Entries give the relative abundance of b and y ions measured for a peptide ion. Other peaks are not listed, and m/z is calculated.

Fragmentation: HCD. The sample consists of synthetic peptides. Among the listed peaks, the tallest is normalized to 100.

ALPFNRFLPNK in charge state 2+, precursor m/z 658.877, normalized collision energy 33
147.113 10 (y1) / 185.128 8 (b2) / 261.156 10 (y2) / 282.181 1 (b3) / 358.208 48 (y3) / 471.293 3 (y4) / 518.290 2 (y8²⁺) / 566.817 100 (y9²⁺) / 618.361 1 (y5) / 623.359 6 (y10²⁺)
699.394 4 (b6) / 774.462 2 (y6) / 846.462 7 (b7) / 888.505 12 (y7) / 959.546 24 (b8) / 1035.573 13 (y8) / 1132.626 53 (y9) / 1170.642 4 (b10)

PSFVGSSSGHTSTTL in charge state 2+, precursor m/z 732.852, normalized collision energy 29
132.102 2 (y1) / 185.092 25 (b2) / 233.150 10 (y2) / 332.160 87 (b3) / 334.197 2 (y3) / 431.229 33 (b4) / 488.250 7 (b5) / 522.277 2 (y5) / 522.741 3 (b11²⁺) / 566.257 5 (b12²⁺)
575.282 3 (b6) / 616.781 4 (b13²⁺) / 659.336 4 (y6) / 662.314 2 (b7) / 667.305 4 (b14²⁺) / 716.357 5 (y7) / 803.389 8 (y8) / 890.421 12 (y9) / 943.427 4 (b10) / 977.453 18 (y10)
1034.475 100 (y11) / 1044.474 4 (b11) / 1131.506 4 (b12) / 1133.543 34 (y12) / 1232.554 4 (b13) / 1280.612 17 (y13)

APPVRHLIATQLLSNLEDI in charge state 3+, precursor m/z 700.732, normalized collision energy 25
132.102 27 (y1) / 169.097 3 (b2) / 247.129 68 (y2) / 376.171 6 (y3) / 478.295 5 (b9²⁺) / 489.255 5 (y4) / 528.819 6 (b10²⁺) / 592.849 31 (b11²⁺) / 603.298 3 (y5) / 649.391 66 (b12²⁺)
705.933 66 (b13²⁺) / 749.449 24 (b14²⁺) / 806.470 65 (b15²⁺) / 863.012 66 (b16²⁺) / 884.547 8 (b8) / 927.533 100 (b17²⁺) / 955.584 6 (b9) / 985.047 84 (b18²⁺) / 1410.858 3 (b13)

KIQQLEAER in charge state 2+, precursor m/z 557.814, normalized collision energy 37
175.119 31 (y1) / 242.186 7 (b2) / 304.162 4 (y2) / 370.245 4 (b3) / 375.199 27 (y3) / 498.303 1 (b4) / 504.241 22 (y4) / 617.325 36 (y5) / 740.430 1 (b6) / 745.384 41 (y6)
873.442 100 (y7) / 986.527 54 (y8)

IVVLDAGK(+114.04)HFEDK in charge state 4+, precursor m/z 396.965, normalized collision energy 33
147.113 49 (y1) / 213.160 100 (b2) / 262.140 85 (y2) / 312.228 18 (b3) / 391.182 24 (y3) / 459.227 54 (y6²⁺) / 487.738 37 (y7²⁺) / 523.257 96 (y8²⁺) / 538.251 61 (y4) / 580.770 79 (y9²⁺)
637.312 56 (y10²⁺) / 675.310 85 (y5) / 736.381 9 (y12²⁺) / 917.448 21 (y6) / 974.469 31 (y7) / 1045.506 16 (y8) / 1160.533 27 (y9)

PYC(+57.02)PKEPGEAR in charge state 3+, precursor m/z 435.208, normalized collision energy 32
175.119 10 (y1) / 246.156 29 (y2) / 261.123 14 (b2) / 265.140 37 (y5²⁺) / 323.655 4 (b5²⁺) / 375.199 5 (y3) / 388.176 6 (b6²⁺) / 393.709 4 (y7²⁺) / 421.154 25 (b3) / 432.220 30 (y4)
442.235 14 (y8²⁺) / 518.207 4 (b4) / 522.251 12 (y9²⁺) / 529.273 100 (y5) / 603.782 7 (y10²⁺) / 646.302 2 (b5) / 658.315 17 (y6) / 775.344 2 (b6) / 786.410 5 (y7) / 883.463 24 (y8)

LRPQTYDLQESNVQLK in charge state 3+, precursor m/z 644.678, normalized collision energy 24
147.113 19 (y1) / 260.197 18 (y2) / 270.192 38 (b2) / 298.679 5 (b5²⁺) / 344.703 3 (y6²⁺) / 380.211 5 (b6²⁺) / 388.255 22 (y3) / 409.224 4 (y7²⁺) / 437.725 45 (b7²⁺) / 473.254 18 (y8²⁺)
487.324 14 (y4) / 494.267 64 (b8²⁺) / 495.304 10 (b4) / 529.796 10 (y9²⁺) / 558.296 50 (b9²⁺) / 596.352 24 (b5) / 601.367 20 (y5) / 622.817 32 (b10²⁺) / 666.333 6 (b11²⁺) / 668.841 1 (y11²⁺)
688.399 80 (y6) / 723.355 3 (b12²⁺) / 759.415 20 (b6) / 772.889 10 (b13²⁺) / 817.441 100 (y7) / 831.920 7 (y14²⁺) / 836.918 5 (b14²⁺) / 874.442 84 (b7) / 893.460 5 (b15²⁺) / 945.500 35 (y8)
987.526 36 (b8) / 1058.584 5 (y9) / 1115.584 10 (b9) / 1173.611 6 (y10) / 1244.627 1 (b10)

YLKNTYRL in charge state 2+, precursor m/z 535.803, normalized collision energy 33
132.102 2 (y1) / 277.155 9 (b2) / 288.203 3 (y2) / 397.730 45 (y6²⁺) / 451.266 5 (y3) / 454.272 13 (y7²⁺) / 470.256 2 (b7²⁺) / 519.293 5 (b4) / 552.314 19 (y4) / 666.357 97 (y5)
794.452 100 (y6) / 907.536 16 (y7)

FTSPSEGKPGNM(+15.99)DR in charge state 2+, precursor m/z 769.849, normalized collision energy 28
175.119 11 (y1) / 602.275 100 (y11²⁺) / 645.791 68 (y12²⁺) / 649.283 5 (b6) / 696.315 11 (y13²⁺) / 705.298 79 (y6) / 706.304 16 (b7) / 834.399 16 (b8) / 890.415 21 (y8) / 1203.542 16 (y11)